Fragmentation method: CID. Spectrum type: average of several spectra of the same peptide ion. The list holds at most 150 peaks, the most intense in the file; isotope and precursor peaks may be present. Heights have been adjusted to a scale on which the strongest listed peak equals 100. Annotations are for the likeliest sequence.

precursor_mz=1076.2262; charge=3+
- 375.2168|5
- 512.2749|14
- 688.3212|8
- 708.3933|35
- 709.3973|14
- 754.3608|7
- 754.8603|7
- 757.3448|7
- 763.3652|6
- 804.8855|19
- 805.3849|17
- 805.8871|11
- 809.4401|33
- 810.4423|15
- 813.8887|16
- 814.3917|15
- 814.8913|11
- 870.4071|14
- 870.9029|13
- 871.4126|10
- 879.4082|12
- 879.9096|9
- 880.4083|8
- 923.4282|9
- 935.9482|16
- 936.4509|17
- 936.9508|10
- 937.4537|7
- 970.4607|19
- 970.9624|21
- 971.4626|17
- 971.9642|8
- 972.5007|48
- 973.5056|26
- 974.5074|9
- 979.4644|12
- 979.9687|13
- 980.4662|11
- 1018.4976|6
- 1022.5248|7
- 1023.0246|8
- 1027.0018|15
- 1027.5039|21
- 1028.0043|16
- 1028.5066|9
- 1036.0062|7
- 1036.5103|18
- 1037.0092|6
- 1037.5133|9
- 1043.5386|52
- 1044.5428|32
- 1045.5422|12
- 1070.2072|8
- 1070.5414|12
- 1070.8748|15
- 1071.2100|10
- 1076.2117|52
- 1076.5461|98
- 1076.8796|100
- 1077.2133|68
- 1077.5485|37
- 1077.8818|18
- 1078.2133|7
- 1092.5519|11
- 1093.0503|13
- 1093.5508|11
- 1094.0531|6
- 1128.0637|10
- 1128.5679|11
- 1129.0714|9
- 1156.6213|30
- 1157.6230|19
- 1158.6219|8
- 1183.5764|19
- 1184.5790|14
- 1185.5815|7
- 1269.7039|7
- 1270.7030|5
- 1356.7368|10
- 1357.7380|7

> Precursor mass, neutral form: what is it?
From (m/z − 1.00728) × 3 we get 3225.657 Da.

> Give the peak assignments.
375.2168 y3
512.2749 y4
708.3933 y6
709.3973 y6 13C
754.3608 b14-18(2+)
754.8603 b14-18(2+) 13C
763.3652 b14(2+)
804.8855 b15-18(2+)
805.3849 b15-18(2+) 13C
805.8871 b15-18(2+) 13C2
809.4401 y7
810.4423 y7 13C
813.8887 b15(2+)
814.3917 b15(2+) 13C
814.8913 b15(2+) 13C2
870.4071 b16-18(2+)
870.9029 b16-18(2+) 13C
871.4126 b16-18(2+) 13C2
879.4082 b16(2+)
879.9096 b16(2+) 13C
880.4083 b16(2+) 13C2
923.4282 b8
935.9482 b17(2+)
936.4509 b17(2+) 13C
936.9508 b17(2+) 13C2
937.4537 b17(2+) 13C3
970.4607 b18-18(2+)
970.9624 b18-18(2+) 13C
971.4626 b18-18(2+) 13C2
971.9642 b18-18(2+) 13C3
972.5007 y8
973.5056 y8 13C
974.5074 y8 13C2
979.4644 b18(2+)
979.9687 b18(2+) 13C
980.4662 b18(2+) 13C2
1018.4976 b9-18
1022.5248 y19(2+)
1023.0246 y19(2+) 13C
1027.0018 b19-18(2+)
1027.5039 b19-18(2+) 13C
1028.0043 b19-18(2+) 13C2
1028.5066 b19-18(2+) 13C3
1036.0062 b19(2+)
1036.5103 b9
1037.5133 b9 13C
1043.5386 y9
1044.5428 y9 13C
1045.5422 y9 13C2
1070.2072 p-18(3+)
1070.5414 p-18(3+) 13C
1070.8748 p-18(3+) 13C2
1071.2100 p-18(3+) 13C3
1076.2117 p(3+)
1076.5461 p(3+) 13C
1076.8796 p(3+) 13C2
1077.2133 p(3+) 13C3
1092.5519 b20(2+)
1093.0503 b20(2+) 13C
1093.5508 b20(2+) 13C2
1094.0531 b20(2+) 13C3
1128.0637 b21(2+)
1128.5679 b21(2+) 13C
1129.0714 b21(2+) 13C2
1156.6213 y10
1157.6230 y10 13C
1158.6219 y10 13C2
1183.5764 b10
1184.5790 b10 13C
1185.5815 b10 13C2
1269.7039 y11
1270.7030 y11 13C
1356.7368 y12
1357.7380 y12 13C

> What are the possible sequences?
1. ELGVQC[+57.0215]HVLFPSSATMLSLLAYTPVHIDK (99%)

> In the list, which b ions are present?
b8, b9, b10, b14, b15, b16, b17, b18, b19, b20 and b21.

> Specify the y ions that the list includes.
y3, y4, y6, y7, y8, y9, y10, y11, y12 and y19.

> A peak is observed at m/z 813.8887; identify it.
The m/z 813.8887 peak is b15(2+), meaning the first 15 residues (ELGVQCHVLFPSSAT), charge 2+.